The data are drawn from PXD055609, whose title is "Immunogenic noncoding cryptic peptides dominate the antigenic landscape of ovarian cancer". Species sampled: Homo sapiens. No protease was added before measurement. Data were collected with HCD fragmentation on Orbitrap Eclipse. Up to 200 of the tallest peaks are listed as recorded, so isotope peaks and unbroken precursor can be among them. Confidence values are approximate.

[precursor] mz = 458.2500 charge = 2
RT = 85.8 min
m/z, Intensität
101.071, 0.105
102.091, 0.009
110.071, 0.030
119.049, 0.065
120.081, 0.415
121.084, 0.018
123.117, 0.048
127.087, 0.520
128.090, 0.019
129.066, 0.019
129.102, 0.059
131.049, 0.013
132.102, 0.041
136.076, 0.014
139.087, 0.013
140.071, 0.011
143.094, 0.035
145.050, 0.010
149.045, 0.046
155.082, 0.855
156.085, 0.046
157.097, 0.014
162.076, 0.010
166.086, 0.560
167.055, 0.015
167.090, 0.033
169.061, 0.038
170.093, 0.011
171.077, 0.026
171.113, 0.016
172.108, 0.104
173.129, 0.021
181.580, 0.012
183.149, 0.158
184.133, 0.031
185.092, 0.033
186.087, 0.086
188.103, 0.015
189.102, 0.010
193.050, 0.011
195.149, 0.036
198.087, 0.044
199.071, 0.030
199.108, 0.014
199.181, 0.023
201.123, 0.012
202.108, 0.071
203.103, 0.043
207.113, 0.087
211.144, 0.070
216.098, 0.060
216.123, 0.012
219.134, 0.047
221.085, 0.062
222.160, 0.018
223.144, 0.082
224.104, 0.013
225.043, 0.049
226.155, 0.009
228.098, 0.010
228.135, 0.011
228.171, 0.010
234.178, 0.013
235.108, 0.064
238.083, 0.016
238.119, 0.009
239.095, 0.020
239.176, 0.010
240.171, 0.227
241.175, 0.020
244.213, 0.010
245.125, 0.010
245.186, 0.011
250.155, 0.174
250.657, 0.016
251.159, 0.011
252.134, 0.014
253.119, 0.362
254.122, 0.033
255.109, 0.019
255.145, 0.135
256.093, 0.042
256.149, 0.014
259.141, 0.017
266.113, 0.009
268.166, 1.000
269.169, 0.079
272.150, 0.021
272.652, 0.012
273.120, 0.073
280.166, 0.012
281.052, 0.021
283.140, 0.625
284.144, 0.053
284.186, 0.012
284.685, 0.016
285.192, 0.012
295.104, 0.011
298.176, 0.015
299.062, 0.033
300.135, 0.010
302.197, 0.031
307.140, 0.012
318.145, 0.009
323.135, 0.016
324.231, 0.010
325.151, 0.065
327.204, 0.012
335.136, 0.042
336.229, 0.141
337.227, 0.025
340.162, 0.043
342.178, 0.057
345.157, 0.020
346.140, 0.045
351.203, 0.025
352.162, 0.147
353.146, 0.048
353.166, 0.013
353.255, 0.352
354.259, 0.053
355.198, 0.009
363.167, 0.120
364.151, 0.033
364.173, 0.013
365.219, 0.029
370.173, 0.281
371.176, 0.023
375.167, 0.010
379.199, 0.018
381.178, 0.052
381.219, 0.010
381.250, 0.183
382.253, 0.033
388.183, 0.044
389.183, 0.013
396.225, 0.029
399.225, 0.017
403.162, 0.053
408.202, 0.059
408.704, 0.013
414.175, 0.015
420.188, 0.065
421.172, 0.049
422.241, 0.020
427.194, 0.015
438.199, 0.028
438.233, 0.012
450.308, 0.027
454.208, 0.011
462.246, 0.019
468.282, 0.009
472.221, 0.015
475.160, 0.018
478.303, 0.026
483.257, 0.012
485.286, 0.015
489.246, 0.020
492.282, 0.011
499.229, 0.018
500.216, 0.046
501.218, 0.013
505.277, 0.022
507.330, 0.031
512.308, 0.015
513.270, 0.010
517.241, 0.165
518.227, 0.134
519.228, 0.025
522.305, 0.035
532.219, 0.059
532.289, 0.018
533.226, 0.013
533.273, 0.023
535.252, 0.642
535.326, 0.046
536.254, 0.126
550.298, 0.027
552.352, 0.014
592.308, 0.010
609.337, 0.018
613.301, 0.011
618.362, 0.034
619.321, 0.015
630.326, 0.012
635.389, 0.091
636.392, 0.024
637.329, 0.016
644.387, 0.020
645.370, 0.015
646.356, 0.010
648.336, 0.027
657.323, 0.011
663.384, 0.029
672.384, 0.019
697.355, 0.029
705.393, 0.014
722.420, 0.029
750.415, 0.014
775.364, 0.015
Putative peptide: GPLLPGQSF, 99%
Molecular formula: C43H66N10O12 | Calculated monoisotopic mass: 914.4862 Da | Explained intensity: 70% | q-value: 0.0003 | Taxon: Homo sapiens | Stretches of unproven order: G1-P2
Explained peaks: b3+ 268.166; b2+ 155.082; y5+ 535.252; PGQ internal 283.140; y1+ 166.086; a2+ 127.087; imm F 120.081; y2+ 253.119; a4+ 353.255; PGQS internal 370.173; a3+ 240.171; b4+ 381.250; b3-H2O+ 250.155; y5-H2O+ 517.241; PL-CO internal 183.149; y5-NH3+ 518.227; y5+ M+1 536.254; y3-H2O+ 363.167; imm Q 101.071; a7+ 635.389; GQ internal 186.087; b3+ M+1 269.169; GQS internal 273.120; PL internal 211.144; y4-H2O+ 420.188; y2-H2O+ 235.108; QS internal 216.098; a4+ M+1 354.259; PGQ internal M+1 284.144; y3+ 381.178; y4-NH3+ 421.172; b6+ 535.326; b2+ M+1 156.085; QS-H2O internal 198.087; y1+ M+1 167.090; y3-NH3+ 364.151; y2+ M+1 254.122; b4+ M+1 382.253; a6+ 507.330; LPGQ internal 396.225; a8+ 722.420; b7+ 663.384; y4+ 438.199; a5+ 450.308; y6+ 648.336; b5+ 478.303; y5-NH3+ M+1 519.228; a7+ M+1 636.392; PGQS internal M+1 371.176; a3+ M+1 241.175; GQS-H2O internal 255.109; a2+ M+1 128.090; imm F M+1 121.084; b7-H2O+ 645.370; QS-CO internal 188.103; b8+ 750.415; y3-H2O+ M+1 364.173; y6-H2O+ 630.326; b3-H2O+ M+1 251.159; b7-NH3+ 646.356; PLL internal 324.231